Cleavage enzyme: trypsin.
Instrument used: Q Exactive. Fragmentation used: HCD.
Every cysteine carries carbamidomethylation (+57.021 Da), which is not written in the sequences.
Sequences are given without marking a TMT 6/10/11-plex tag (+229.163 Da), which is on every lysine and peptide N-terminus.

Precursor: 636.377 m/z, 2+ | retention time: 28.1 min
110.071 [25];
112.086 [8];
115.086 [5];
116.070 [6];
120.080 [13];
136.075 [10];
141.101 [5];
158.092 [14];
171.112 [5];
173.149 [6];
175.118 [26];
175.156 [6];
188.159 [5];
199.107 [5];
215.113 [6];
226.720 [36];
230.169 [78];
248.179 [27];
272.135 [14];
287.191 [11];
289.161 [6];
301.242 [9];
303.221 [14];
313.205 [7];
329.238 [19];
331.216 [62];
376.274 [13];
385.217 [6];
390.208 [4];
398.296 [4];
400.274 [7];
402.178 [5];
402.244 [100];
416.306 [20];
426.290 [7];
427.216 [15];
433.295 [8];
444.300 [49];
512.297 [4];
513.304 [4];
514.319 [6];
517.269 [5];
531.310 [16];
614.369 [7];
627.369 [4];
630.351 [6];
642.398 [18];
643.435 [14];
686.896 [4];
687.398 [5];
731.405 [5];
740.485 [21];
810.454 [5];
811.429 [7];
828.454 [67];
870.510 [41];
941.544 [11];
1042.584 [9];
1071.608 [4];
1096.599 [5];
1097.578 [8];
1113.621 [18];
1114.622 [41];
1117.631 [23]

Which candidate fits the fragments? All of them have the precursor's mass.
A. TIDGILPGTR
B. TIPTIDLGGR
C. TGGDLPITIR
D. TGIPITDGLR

Candidate B. Totals of matched b and y ions: 5 for A, 12 for B, 3 for C and 3 for D.

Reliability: confident, 99%
Peak assignments:
  112.09 immonium R-17
  158.09 y1-17
  171.11 int. LG
  175.12 y1
  199.11 int. PT
  215.11 y2-17
  230.17 cleaved tag
  272.14 y3-17
  289.16 y3
  303.22 a1
  331.22 b1
  385.22 y4-17
  402.24 y4
  416.31 a2
  426.29 b2-18
  427.22 int. PTID
  444.30 b2
  517.27 y5
  627.37 p-18^2
  630.35 y6
  642.40 b4
  731.41 y7
  811.43 y8-17
  828.45 y8
  870.51 b6
  941.54 y9